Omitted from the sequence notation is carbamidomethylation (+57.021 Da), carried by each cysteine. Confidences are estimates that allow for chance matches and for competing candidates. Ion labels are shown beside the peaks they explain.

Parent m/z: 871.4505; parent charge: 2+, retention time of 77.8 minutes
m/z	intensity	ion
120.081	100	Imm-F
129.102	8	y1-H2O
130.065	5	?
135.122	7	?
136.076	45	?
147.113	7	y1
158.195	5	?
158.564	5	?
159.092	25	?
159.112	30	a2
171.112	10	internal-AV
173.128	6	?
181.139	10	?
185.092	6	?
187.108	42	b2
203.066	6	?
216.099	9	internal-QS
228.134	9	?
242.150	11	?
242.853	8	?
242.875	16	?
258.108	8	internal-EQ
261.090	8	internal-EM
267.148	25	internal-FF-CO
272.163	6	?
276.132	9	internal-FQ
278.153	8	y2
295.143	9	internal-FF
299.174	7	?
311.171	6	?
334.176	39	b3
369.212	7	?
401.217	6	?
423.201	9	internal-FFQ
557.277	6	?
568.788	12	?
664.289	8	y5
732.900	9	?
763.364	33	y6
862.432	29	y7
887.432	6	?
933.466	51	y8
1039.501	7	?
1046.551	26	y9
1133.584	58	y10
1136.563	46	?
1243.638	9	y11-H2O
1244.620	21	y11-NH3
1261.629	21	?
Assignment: SVFFQSLAVVEQEMK (high)
Mods: none; Molecular formula: C79H124N18O24S; Calculated mass: 1740.8757 Da; Mass error: +6.2 ppm; Matched intensity: 65%; Bonds covered: 10 of 14; Protein match: 26S proteasome non-ATPase regulatory subunit 6 (PSMD6, Q15008); Protein positions: 269-283; Order not shown by the fragments: S1-V2, F4-Q5, E11-E13

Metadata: The sample derives from Homo sapiens. Tandem mass spectra were obtained by HCD.